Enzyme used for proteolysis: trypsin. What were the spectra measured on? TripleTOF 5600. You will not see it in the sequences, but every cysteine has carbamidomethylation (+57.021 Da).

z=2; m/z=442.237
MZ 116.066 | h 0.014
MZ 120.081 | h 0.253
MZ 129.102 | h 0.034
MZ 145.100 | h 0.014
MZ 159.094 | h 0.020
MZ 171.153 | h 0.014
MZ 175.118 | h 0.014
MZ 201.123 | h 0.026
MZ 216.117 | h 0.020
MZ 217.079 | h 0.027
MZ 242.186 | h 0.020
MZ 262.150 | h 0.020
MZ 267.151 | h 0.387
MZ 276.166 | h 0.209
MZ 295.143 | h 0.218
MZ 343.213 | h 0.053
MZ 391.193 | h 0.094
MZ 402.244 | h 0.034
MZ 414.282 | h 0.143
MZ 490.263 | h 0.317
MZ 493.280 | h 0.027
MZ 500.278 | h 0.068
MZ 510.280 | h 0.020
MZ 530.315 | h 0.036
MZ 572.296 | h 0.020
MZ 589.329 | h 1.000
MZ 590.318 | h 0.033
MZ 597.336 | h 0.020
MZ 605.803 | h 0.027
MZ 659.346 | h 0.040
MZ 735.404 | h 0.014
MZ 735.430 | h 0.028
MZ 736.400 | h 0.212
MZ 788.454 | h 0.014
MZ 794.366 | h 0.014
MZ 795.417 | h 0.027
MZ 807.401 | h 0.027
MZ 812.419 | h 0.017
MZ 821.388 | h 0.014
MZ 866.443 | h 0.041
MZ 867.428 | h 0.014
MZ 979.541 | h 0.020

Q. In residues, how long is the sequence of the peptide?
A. The peptide is 7 residues long.

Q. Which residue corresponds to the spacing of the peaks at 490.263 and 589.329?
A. With a residue mass of 99.068, valine (V) matches the gap of 99.066.

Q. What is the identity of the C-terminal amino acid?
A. Arginine (R)

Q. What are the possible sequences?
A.
- FFVVDTR 99%

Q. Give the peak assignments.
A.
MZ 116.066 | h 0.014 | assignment n/a
MZ 120.081 | h 0.253 | assignment Imm-F
MZ 129.102 | h 0.034 | assignment n/a
MZ 145.100 | h 0.014 | assignment n/a
MZ 159.094 | h 0.020 | assignment n/a
MZ 171.153 | h 0.014 | assignment n/a
MZ 175.118 | h 0.014 | assignment y1
MZ 201.123 | h 0.026 | assignment n/a
MZ 216.117 | h 0.020 | assignment n/a
MZ 217.079 | h 0.027 | assignment n/a
MZ 242.186 | h 0.020 | assignment n/a
MZ 262.150 | h 0.020 | assignment n/a
MZ 267.151 | h 0.387 | assignment a2
MZ 276.166 | h 0.209 | assignment y2
MZ 295.143 | h 0.218 | assignment b2
MZ 343.213 | h 0.053 | assignment n/a
MZ 391.193 | h 0.094 | assignment y3
MZ 402.244 | h 0.034 | assignment n/a
MZ 414.282 | h 0.143 | assignment n/a
MZ 490.263 | h 0.317 | assignment y4
MZ 493.280 | h 0.027 | assignment b4
MZ 500.278 | h 0.068 | assignment n/a
MZ 510.280 | h 0.020 | assignment n/a
MZ 530.315 | h 0.036 | assignment n/a
MZ 572.296 | h 0.020 | assignment n/a
MZ 589.329 | h 1.000 | assignment y5
MZ 590.318 | h 0.033 | assignment n/a
MZ 597.336 | h 0.020 | assignment n/a
MZ 605.803 | h 0.027 | assignment n/a
MZ 659.346 | h 0.040 | assignment n/a
MZ 735.404 | h 0.014 | assignment n/a
MZ 735.430 | h 0.028 | assignment n/a
MZ 736.400 | h 0.212 | assignment y6
MZ 788.454 | h 0.014 | assignment n/a
MZ 794.366 | h 0.014 | assignment n/a
MZ 795.417 | h 0.027 | assignment n/a
MZ 807.401 | h 0.027 | assignment n/a
MZ 812.419 | h 0.017 | assignment n/a
MZ 821.388 | h 0.014 | assignment n/a
MZ 866.443 | h 0.041 | assignment n/a
MZ 867.428 | h 0.014 | assignment n/a
MZ 979.541 | h 0.020 | assignment n/a